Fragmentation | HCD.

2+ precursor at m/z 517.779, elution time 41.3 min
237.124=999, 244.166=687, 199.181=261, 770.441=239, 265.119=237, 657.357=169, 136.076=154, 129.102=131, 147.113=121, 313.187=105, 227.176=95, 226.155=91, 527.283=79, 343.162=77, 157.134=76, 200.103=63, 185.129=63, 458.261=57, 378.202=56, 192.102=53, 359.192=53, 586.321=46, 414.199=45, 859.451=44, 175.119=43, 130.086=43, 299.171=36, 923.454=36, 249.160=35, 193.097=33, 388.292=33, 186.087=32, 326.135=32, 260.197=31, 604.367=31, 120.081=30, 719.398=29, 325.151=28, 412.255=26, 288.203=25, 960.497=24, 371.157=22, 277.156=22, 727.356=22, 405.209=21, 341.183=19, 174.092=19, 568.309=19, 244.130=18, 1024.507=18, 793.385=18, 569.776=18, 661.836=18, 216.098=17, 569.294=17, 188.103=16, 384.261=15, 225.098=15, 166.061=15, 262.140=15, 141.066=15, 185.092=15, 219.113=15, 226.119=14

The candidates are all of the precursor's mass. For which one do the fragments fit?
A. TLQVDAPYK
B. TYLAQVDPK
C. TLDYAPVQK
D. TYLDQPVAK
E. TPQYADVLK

Select B (TYLAQVDPK). The counts of b and y ions that match are 1 for A, 9 for B, 1 for C, 5 for D and 2 for E.

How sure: very high, 99%
Matched peaks: a2 237.124, y2 244.166, y7 770.441, b2 265.119, y6 657.357, immonium Y 136.076, y1-H2O 129.102, y1 147.113, internal-LAQ 313.187, y2-H2O 226.155, internal-QVD 343.162, internal-LA-CO 157.134, internal-AQ 200.103, internal-LA 185.129, y4 458.261, b3 378.202, y3 359.192, y5 586.321, internal-AQVD 414.199, y1-NH3 130.086, internal-AQV 299.171, internal-YL-CO 249.160, internal-LAQV 412.255, internal-YL 277.156, y3-H2O 341.183, y5-H2O 568.309, y5-NH3 569.294